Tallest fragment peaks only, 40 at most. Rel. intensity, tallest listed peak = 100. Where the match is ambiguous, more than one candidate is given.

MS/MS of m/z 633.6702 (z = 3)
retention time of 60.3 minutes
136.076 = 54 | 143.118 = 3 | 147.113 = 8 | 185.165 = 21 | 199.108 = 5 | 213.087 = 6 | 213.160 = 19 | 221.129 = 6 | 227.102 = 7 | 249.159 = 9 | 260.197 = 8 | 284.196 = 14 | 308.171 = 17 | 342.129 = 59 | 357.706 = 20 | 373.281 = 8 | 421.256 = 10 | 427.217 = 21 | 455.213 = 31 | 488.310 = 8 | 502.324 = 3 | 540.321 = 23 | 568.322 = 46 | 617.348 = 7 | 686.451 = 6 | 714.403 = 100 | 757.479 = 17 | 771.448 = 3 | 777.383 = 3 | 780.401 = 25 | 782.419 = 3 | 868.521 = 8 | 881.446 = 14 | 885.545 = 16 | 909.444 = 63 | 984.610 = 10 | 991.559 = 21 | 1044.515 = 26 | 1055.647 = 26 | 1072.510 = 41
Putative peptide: (cam)-LHLFPDEYIPEDILK (weak, 55%) / LH(cam)LFPDEYIPEDILK (very weak, 20%) / none of these (very weak, 25%)
These differ only in where the modification sits.
Observed mass: 1897.989 Da
Peak assignments for the leading candidate: 147.113 [y1] | 260.197 [y2] | 373.281 [y3] | 488.310 [y4] | 617.348 [y5] | 714.403 [y6] | 357.706 [y6++] | 308.171 [b2] | 421.256 [b3] | 568.322 [b4] | 780.401 [b6] | 909.444 [b7] | 1072.510 [b8] | 143.118 [a1] | 881.446 [a7] | 1044.515 [a8] | 199.108 [int(PE-CO)] | 213.087 [int(PD)] | 227.102 [int(PE)] | 342.129 [int(PDE)] | 455.213 [int(IPED)] | 136.076 [imm. Y]

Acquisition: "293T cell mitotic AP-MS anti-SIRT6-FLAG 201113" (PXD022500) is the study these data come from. organism=Homo sapiens. Experimental condition: strain: HEK293T; material: cells; treatment: paclitaxel (mitotic arrest); time: mitosis; medium: DMEM with 10% fetal bovine serum; extract: anti-FLAG immunoprecipitation, in-gel digest. Proteolysis was carried out with trypsin. Data were collected with HCD fragmentation on Q Exactive HF.